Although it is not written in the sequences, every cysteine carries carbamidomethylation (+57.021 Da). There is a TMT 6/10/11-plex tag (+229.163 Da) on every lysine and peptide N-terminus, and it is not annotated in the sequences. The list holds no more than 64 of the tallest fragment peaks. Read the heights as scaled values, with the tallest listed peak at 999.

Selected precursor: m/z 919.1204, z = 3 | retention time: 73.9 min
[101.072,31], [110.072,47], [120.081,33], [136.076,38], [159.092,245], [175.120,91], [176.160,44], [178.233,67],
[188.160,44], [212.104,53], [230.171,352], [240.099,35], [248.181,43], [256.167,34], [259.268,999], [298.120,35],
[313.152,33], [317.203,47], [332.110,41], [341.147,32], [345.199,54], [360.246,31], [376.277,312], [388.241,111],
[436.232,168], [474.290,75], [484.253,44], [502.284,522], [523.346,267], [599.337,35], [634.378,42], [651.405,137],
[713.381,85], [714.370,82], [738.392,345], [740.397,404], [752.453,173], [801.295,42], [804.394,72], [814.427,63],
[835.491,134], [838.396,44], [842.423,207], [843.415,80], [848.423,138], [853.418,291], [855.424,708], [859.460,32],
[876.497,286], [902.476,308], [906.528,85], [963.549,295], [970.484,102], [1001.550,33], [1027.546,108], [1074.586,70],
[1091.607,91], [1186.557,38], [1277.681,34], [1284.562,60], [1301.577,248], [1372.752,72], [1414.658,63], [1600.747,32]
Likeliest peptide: SANPNEQTDDLWQGAM(+15.99)TQFK
Confidence: 0.99
Modified residues: oxidation on M16; Formula: C113[13C]8H185N29[15N]2O40S; Explained intensity: 46%; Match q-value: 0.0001; Taxon: Bacillus subtilis; Precursor neutral mass: 2754.339 Da
Peak annotations: 101.072 imm Q | 120.081 imm F | 159.092 imm W | 230.171 cleaved tag | 317.203 b1+ | 332.110 int TDD | 341.147 int PNE | 360.246 a2+ | 376.277 y1+ | 388.241 b2+ | 474.290 a3+ | 502.284 b3+ | 523.346 y2+ | 599.337 b4+ | 634.378 y3-NH3+ | 651.405 y3+ | 713.381 b5+ | 752.453 y4+ | 814.427 a6+ | 835.491 y5-CH4SO+ | 842.423 b6+ | 906.528 y6-CH4SO+ | 963.549 y7-CH4SO+ | 970.484 b7+ | 1027.546 y7+ | 1091.607 y8-CH4SO+ | 1186.557 b9+ | 1277.681 y9-CH4SO+ | 1284.562 b10-NH3+ | 1301.577 b10+ | 1414.658 b11+ | 1600.747 b12+

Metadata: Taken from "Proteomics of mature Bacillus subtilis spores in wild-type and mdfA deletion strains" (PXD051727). The origin of the sample is Bacillus subtilis PY79. Sample conditions: strain: PY79; material: mature spores; extract: high pH reversed-phase peptide fraction; fraction: 3. Peptides were generated by digestion with trypsin. Recorded on Orbitrap Fusion.